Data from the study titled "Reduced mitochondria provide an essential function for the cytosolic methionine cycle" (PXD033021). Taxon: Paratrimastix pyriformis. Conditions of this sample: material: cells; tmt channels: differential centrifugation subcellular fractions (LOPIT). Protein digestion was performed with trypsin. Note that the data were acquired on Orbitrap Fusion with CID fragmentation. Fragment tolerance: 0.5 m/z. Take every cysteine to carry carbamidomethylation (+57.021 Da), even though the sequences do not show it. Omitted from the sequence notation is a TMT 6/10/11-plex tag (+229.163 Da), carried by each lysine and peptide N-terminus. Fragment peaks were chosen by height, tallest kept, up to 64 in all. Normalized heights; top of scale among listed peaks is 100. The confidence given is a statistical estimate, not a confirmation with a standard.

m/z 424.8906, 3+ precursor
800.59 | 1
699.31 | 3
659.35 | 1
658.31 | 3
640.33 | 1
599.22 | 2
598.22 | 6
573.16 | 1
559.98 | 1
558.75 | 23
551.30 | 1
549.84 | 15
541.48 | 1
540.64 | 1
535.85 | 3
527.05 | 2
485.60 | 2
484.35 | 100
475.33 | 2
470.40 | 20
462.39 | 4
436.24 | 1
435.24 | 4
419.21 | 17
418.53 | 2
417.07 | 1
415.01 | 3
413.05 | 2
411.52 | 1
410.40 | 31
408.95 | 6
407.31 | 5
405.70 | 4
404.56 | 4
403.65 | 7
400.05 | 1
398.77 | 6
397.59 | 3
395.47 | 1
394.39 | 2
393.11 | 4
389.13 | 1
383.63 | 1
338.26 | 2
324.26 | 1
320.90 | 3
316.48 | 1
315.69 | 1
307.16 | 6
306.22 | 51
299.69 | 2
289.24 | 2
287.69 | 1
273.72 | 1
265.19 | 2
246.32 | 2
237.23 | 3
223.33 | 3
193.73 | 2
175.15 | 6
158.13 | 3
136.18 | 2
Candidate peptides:
  RSTTYEMR (confidence 0.99)
Calculated mass: 1271.6495 Da
Precursor error: +0.4 ppm
Intensity explained: 56%
Bonds covered: 7 of 7
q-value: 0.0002
Protein match: Ankyrin repeat protein (PAPYR_10338, A0ABQ8U654)
Residues the ladder does not order: none
Fragment annotation:
| m/z | ion |
|---|---|
| 175.15 | y1 |
| 306.22 | y2 |
| 435.24 | y3 |
| 598.22 | y4 |
| 299.69 | y4++ |
| 699.31 | y5 |
| 193.73 | b1++ |
| 237.23 | b2++ |
| 338.26 | b4++ |
| 484.35 | b6++ |
| 549.84 | b7++ |
| 158.13 | y1-NH3 |
| 289.24 | y2-NH3 |
| 419.21 | precursor-H2O+++ |
| 436.24 | y3 13C |
| 599.22 | y4 13C |